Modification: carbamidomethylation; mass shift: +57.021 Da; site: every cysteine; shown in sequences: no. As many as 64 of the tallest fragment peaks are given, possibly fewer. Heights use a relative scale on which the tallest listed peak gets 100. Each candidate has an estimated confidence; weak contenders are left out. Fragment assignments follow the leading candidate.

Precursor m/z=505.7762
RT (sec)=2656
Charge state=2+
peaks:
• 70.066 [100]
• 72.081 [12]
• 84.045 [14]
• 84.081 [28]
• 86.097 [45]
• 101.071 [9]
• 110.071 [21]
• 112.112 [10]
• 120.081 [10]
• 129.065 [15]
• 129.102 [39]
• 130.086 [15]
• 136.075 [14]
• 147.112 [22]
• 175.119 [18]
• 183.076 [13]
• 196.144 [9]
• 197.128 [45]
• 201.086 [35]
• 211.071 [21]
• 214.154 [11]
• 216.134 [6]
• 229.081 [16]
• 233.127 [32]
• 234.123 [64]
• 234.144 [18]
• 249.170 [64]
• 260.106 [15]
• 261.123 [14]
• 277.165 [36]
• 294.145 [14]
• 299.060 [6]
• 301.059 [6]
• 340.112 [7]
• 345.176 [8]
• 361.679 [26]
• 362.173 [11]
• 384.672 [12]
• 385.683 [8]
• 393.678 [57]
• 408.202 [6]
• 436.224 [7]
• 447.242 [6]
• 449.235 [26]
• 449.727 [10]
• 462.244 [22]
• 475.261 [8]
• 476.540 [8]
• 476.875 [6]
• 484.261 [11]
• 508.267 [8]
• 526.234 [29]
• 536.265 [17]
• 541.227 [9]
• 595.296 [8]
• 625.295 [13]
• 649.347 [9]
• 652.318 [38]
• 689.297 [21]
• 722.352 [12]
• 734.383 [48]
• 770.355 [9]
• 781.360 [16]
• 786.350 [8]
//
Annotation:
- 147.112: y1
- 234.144: y2
- 734.383: y6
- 436.224: y7++
- 277.165: b2
- 408.202: b3
- 536.265: b4
- 649.347: b5
- 129.102: y1-H2O
- 130.086: y1-NH3
- 216.134: y2-H2O
- 345.176: y3-NH3
- 112.112: a1
- 249.170: a2
- 508.267: a4
- 84.045: Imm-Q-NH3
- 84.081: Imm-K-NH3
- 86.097: Imm-L/I
- 101.071: Imm-Q
- 110.071: Imm-H
Candidate: (+26)-LHMQLQSK - probable, 85%
Share of listed intensity explained: 33%; Bonds covered: 7 of 7; Species: Mus musculus; Precursor neutral mass: 1009.538 Da; Order not shown by the fragments: none

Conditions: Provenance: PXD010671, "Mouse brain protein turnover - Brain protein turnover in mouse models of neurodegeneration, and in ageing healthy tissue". The sample analysed here came from Mus musculus. The sample: medium: heavy lysine (13C6-lysine) diet. Digestion of the proteins employed trypsin. Tandem mass spectra were obtained on Q Exactive by means of HCD fragmentation.